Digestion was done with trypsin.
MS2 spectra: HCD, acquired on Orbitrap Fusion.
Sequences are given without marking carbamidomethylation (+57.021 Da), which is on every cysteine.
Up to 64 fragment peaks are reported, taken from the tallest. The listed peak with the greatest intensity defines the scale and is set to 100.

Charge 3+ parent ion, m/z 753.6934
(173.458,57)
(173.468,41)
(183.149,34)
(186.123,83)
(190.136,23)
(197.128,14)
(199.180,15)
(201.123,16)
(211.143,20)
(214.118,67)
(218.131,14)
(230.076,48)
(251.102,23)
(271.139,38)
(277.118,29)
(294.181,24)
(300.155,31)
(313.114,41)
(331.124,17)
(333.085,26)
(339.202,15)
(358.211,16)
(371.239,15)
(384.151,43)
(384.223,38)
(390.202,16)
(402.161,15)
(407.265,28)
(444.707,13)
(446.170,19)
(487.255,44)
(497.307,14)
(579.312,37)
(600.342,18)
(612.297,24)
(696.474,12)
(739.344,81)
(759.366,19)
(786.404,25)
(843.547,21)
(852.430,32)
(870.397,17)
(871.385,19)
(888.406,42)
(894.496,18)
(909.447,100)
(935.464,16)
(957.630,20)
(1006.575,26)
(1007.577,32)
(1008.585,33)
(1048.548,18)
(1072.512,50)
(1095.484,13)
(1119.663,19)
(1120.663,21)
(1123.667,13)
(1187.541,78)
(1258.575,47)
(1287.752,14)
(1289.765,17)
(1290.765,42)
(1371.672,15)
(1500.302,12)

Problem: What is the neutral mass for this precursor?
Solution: The expression (m/z − 1.00728) × 3 evaluates to 2258.058 Da.

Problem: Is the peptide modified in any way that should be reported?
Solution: No modification to report.

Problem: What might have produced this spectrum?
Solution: NDTAPIFEIADYGICGDLFK
Reliability: 0.99

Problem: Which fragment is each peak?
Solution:
909.447: y8
739.344: y6
230.076: b2
1258.575: y11
487.255: internal PIFE
384.151: b4-18
888.406: b8
313.114: b3-18
579.312: y5
183.149: internal PI-28
852.430: y7
300.155: internal IAD
277.118: internal FE
407.265: y3
333.085: internal CGD
612.297: b6
294.181: y2
211.143: internal PI
446.170: internal ICGD
759.366: b7
871.385: b8-17
600.342: internal PIFEI
331.124: b3
870.397: b8-18
390.202: internal IFE
358.211: internal PIF
402.161: b4

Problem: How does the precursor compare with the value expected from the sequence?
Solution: The calculated value is m/z 753.6928, and the resulting error is +0.8 ppm.

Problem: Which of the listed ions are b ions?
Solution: b2, b3, b4, b6, b7 and b8.

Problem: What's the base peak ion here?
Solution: mz=909.447; ion=y8; description=the last 8 residues (GICGDLFK), charge 1+